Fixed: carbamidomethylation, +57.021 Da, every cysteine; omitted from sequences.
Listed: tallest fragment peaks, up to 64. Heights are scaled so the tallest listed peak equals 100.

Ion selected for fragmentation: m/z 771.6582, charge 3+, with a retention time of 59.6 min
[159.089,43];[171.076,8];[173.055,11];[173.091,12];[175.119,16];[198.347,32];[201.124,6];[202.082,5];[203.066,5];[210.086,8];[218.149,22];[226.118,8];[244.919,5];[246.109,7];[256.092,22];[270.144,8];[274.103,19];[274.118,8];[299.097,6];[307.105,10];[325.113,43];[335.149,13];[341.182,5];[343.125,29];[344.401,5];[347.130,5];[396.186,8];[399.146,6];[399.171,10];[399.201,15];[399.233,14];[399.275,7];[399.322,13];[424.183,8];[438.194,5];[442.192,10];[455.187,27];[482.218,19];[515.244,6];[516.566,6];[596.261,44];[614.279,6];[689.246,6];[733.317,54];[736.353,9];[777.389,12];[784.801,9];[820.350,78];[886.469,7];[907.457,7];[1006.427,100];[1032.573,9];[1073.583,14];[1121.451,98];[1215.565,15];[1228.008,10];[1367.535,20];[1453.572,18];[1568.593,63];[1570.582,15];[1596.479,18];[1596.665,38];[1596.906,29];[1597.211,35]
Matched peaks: y7+ 1006.427, y8+ 1121.451, y6+ 820.350, y12+ 1568.593, y5+ 733.317, y4+ 596.261, Imm-W 159.089, b4-H2O+ 343.125, b3-H2O+ 256.092, y3+ 482.218, b3+ 274.103, y11+ 1453.572, y1+ 175.119, y2+ 335.149, int(TA) 173.091, b2+ 173.055, b5-H2O+ 442.192, y12++ 784.801, int(WS) 274.118, a3+ 246.109, b7-H2O+ 614.279, int(VT) 201.124, int(SN) 202.082, int(DS) 203.066
Candidate: DGTSVTAIDSNMDWSHNFCR, 0.99
Chemical formula: C95H141N29O35S2
Calculated mass: 2311.9586 Da
Error: -2.5 ppm
Intensity explained: 57%
Bonds covered: 12 of 19
Protein's organism: Schistosoma mansoni
Measured neutral mass: 2311.953 Da
Residues whose order the peaks leave open: D1-G2, S4-I8, S10-M12

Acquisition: The origin of the sample is Schistosoma mansoni. Recorded for this sample: material: esophageal fragment of adult worm; time: adult, 45 days after mouse infection. Protease: trypsin. What were the spectra measured on? Q Exactive HF.